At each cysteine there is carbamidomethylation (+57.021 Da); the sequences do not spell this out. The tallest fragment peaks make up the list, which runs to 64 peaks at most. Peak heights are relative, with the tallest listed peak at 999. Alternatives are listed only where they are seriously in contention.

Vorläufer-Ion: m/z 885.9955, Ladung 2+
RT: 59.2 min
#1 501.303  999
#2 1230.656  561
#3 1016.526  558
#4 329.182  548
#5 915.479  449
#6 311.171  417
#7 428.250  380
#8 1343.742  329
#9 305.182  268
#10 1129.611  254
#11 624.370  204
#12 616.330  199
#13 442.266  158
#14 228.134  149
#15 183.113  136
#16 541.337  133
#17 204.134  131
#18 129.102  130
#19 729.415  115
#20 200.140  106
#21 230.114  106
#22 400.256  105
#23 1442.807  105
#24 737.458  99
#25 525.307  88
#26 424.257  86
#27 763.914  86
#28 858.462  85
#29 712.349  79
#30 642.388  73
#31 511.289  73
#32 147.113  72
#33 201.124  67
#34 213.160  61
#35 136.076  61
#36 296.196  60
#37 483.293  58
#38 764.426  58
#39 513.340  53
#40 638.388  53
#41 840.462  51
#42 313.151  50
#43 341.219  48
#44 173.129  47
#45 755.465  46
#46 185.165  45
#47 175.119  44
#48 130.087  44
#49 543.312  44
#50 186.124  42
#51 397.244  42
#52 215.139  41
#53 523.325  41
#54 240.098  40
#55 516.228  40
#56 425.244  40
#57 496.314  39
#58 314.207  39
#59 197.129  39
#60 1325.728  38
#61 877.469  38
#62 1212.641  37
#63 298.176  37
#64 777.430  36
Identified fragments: y1-18 at 129.102, y1-17 at 130.087, y1 at 147.113, a2 at 173.129, b2-18 at 183.113, int VL-28 at 185.165, y2-18 at 186.124, int PV at 197.129, int QV-28 at 200.140, b2 at 201.124, y2 at 204.134, int VL at 213.160, int LT at 215.139, int QV at 228.134, int TQ at 230.114, int VLT-18 at 296.196, int PVT at 298.176, y3 at 305.182, b3-18 at 311.171, int VLT at 314.207, b3 at 329.182, int QVL at 341.219, a4 at 400.256, b4 at 428.250, int TQVL at 442.266, y5-18 at 483.293, y5 at 501.303, a5 at 513.340, b5-18 at 523.325, b5 at 541.337, y6 at 616.330, b6-18 at 624.370, b6 at 642.388, y7 at 729.415, b7-18 at 737.458, b7 at 755.465, y15-17^2 at 777.430, y8 at 858.462, y9 at 915.479, y10 at 1016.526, y11 at 1129.611, y12-18 at 1212.641, y12 at 1230.656, y13-18 at 1325.728, y13 at 1343.742, y14 at 1442.807
Best candidate: VTQVLTLTGEIDPVTGK (prob. 99%)
Modifications: none
Elemental formula: C78H135N19O27
Monoisotopic mass: 1769.9775 Da
Share of listed intensity explained: 88%
Backbone bonds with an ion: 14 of 16
From protein: Moesin/ezrin/radixin homolog 1 (PSYICH_LOCUS12471, A0A9P0D1A4)
Species: Psylliodes chrysocephalus
Measured neutral mass: 1769.976 Da
Residues the ladder does not order: V1-T2, P13-V14

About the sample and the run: The sample was taken from Psylliodes chrysocephalus. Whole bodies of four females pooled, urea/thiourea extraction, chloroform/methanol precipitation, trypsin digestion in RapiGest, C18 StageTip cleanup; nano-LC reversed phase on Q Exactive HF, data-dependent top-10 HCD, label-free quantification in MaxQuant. Recorded for this sample: material: whole body, adult females (pool of 4). Protease for the digest: trypsin. How were the ions fragmented? By HCD.